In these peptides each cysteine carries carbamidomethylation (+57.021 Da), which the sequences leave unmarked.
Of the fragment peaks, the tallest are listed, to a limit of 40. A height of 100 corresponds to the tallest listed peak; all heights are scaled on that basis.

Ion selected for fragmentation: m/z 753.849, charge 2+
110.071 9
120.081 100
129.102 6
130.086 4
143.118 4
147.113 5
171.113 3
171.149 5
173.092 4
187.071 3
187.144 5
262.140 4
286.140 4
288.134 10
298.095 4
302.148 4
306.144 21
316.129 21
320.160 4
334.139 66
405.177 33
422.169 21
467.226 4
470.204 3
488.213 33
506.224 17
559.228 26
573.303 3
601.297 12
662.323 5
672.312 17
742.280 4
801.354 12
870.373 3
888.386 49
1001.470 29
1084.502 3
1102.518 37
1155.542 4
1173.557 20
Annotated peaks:
y1+ +K: 147.113
y2+ +D: 262.140
y3+ +C: 422.169
y4+ +H: 559.228
y5+ +L: 672.312
y6+ +E: 801.354
y7+ +S: 888.386
y8+ +L: 1001.470
y9+ +T: 1102.518
y10+ +A: 1173.557
b2+ +(+27.99)-GT: 187.071
b3+ +F: 334.139
b4+ +A: 405.177
b5+ +T: 506.224
y1-H2O+: 129.102
y1-NH3+: 130.086
y7-H2O+: 870.373
y9-H2O+: 1084.502
y10-H2O+: 1155.542
b3-H2O+: 316.129
b5-H2O+: 488.213
b6-H2O+: 601.297
a3+: 306.144
internal AT: 173.092
internal HC: 298.095
internal TFA-H2O: 302.148
internal TFA: 320.160
internal SELH: 467.226
imm. H: 110.071
imm. F: 120.081
Sequence: (+27.99)-GTFATLSELHCDK
Match confidence: 0.80
Alternative assignments: GT(+27.99)FATLSELHCDK, probability 0.05
The doubt is over which residue is modified.
Protein's organism: Homo sapiens

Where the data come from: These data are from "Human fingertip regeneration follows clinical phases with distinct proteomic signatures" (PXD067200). Species sampled: Homo sapiens. Recorded for this sample: material: wound fluid; clinical group: fingertip amputation wound; treatment: silicone finger cap. Peptides were produced with trypsin as the protease. What were the spectra measured on? Q Exactive HF.